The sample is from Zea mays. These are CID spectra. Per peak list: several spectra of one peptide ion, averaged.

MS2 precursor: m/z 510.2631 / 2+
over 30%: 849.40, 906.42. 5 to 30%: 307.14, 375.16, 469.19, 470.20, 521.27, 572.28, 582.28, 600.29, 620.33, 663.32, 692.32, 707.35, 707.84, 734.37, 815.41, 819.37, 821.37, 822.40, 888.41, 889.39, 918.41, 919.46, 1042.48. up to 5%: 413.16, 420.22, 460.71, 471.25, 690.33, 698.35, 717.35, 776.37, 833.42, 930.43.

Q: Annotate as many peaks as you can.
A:
307.14,y2
420.22,y3
521.27,y4
620.33,y5
734.37,y6
849.40,y7
906.42,y8
600.29,b6
717.35,y6-NH3
888.41,y8-H2O
889.39,y8-NH3
582.28,b6-H2O
375.16,int. TIC(cam)

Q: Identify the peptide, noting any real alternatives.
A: IGDNVTIC(cam)K
How sure: 99%

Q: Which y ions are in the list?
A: y2, y3, y4, y5, y6, y7 and y8.